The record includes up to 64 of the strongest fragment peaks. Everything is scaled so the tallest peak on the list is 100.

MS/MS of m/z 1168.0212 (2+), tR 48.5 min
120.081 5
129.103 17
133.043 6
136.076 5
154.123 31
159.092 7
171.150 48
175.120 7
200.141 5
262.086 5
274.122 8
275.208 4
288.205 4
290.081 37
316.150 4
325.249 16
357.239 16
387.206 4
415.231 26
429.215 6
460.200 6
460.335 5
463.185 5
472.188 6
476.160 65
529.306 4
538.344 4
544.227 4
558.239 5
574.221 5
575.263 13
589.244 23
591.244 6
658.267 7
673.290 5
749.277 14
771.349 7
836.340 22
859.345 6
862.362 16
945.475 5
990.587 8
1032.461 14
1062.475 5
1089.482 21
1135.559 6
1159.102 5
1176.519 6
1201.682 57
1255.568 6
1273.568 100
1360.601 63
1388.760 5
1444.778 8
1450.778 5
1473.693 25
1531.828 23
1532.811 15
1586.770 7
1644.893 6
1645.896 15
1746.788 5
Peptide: C[Carbamidomethyl]EWLC[Carbamidomethyl]LLSPSGPVC[Carbamidomethyl]TC[Carbamidomethyl]PNGK
Certainty: confident, 99%
Formula: C98H155N27O31S4; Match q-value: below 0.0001; Organism: Mus musculus; Observed mass: 2334.028 Da
Marked peaks: 1273.57 [y12], 476.16 [b3], 1360.60 [y13], 290.08 [b2], 415.23 [y4], 1473.69 [y14], 589.24 [b4], 836.34 [y7], 1089.48 [y10], 129.10 [y1-H2O], 862.36 [b6], 749.28 [b5], 1032.46 [y9], 575.26 [y5], 274.12 [int. LC[Carbamidomethyl]], 1586.77 [y15], 159.09 [immonium W], 1255.57 [y12-H2O], 460.20 [int. WLC[Carbamidomethyl]], 1176.52 [y11], 429.22 [int. EWL], 133.04 [a1], 1746.79 [y16], 1062.48 [b8], 262.09 [a2], 558.24 [y5-NH3], 387.21 [int. LC[Carbamidomethyl]L]

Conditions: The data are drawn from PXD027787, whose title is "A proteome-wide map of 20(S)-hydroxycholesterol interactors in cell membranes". Sampled organism(s): Mus musculus. Sample details: strain: NIH3T3; material: cell lysate; extract: biotinylated 20(S)-hydroxycholesterol probe pulldown. Proteins were proteolysed with trypsin. Fragmentation = HCD.